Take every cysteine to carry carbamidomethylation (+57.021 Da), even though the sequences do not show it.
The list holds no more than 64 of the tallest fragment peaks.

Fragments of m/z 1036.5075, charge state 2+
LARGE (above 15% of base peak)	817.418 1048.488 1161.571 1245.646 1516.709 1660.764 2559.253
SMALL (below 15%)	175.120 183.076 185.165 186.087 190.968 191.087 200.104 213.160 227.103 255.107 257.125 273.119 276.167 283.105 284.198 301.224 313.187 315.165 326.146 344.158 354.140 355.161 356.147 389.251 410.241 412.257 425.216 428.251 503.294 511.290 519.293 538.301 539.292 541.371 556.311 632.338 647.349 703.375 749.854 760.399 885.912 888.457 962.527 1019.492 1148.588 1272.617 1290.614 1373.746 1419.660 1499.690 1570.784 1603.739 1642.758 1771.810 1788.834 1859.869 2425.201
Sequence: VIAQGSPEELCAGGAENTLR
Conf.: confident, 99%
Calculated mass: 2071.0004 Da; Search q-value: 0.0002; From protein: Daunorubicin/doxorubicin resistance ATP-binding protein DrrA (drrA18, A0ABY3ZAA0); Protein positions: 222-241; Order not shown by the fragments: V1-I2, T18-L19
Annotation: y1 at 175.120, a2 at 185.165, QG internal at 186.087, AQ internal at 200.104, b2 at 213.160, PE internal at 227.103, QGS-H2O internal at 255.107, AQG internal at 257.125, QGS internal at 273.119, b3 at 284.198, IAQ internal at 313.187, AQGS internal at 344.158, PEE internal at 356.147, y3 at 389.251, b4 at 412.257, y4 at 503.294, b6-H2O at 538.301, b6 at 556.311, y5 at 632.338, y6 at 703.375, y14-H2O++ at 749.854, y7 at 760.399, y8 at 817.418, y17-H2O++ at 885.912, y9 at 888.457, y10 at 1048.488, y11 at 1161.571, y12 at 1290.614, y13 at 1419.660, y14-NH3 at 1499.690, y14 at 1516.709, y15 at 1603.739, y16-H2O at 1642.758, y16 at 1660.764, y17-NH3 at 1771.810, y17 at 1788.834, y18 at 1859.869

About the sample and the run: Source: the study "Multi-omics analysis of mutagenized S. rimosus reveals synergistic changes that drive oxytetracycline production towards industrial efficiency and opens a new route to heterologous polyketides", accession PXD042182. Species: Streptomyces rimosus subsp. rimosus. Sample details: material: cells. For digestion, trypsin was used. Acquisition was done on Q Exactive HF. Peaks come from MaxQuant's processed lists, in which most multiply charged fragments are given as 1+.